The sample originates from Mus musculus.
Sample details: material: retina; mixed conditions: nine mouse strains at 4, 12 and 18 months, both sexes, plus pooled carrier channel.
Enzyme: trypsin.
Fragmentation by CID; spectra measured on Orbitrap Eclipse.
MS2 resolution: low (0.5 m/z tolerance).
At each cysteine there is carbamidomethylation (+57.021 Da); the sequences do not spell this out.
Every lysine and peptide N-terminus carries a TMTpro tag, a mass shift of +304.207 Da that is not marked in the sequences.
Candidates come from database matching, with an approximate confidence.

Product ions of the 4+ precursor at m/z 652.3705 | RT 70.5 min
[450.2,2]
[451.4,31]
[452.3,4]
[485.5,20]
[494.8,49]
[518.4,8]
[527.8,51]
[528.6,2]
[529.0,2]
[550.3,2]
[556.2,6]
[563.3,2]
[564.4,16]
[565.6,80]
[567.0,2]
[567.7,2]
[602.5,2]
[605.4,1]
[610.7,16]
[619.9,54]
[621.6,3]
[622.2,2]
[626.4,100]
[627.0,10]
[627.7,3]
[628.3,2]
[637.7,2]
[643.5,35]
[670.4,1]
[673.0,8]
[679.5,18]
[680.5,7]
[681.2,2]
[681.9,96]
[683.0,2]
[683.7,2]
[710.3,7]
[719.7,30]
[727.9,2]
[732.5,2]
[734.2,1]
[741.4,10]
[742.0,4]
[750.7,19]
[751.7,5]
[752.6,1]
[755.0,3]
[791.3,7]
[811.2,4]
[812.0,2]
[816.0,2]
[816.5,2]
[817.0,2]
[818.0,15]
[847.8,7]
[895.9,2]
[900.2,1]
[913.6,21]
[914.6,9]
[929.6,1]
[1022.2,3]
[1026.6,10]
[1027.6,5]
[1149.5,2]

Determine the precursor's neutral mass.
2605.453 Da. Working: subtract the proton mass 1.00728 from the m/z, then multiply by 4.

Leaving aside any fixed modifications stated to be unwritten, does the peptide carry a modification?
No, none.

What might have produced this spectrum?
KFNECGHVLYADIK - confident, 99%

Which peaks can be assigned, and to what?
681.9 b12^3+, 565.6 b9^3+, 619.9 b10^3+, 527.8 b8^3+, 494.8 b7^3+, 643.5 b11^3+, 451.4 y1, 719.7 b13^3+, 913.6 y5, 750.7 y4, 679.5 y3, 564.4 y2, 741.4 b7^2+, 1026.6 y6, 914.6 y5 M+1, 673.0 b6^2+, 680.5 y3 M+1, 1027.6 y6 M+1, 751.7 y4 M+1, 452.3 y1 M+1, 1022.2 b12^2+

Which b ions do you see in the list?
b6, b7, b8, b9, b10, b11, b12 and b13.

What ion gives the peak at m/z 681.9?
The ion at m/z 681.9 is b12^3+, corresponding to the first 12 residues (KFNECGHVLYAD), charge 3+.

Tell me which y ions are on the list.
y1, y2, y3, y4, y5 and y6.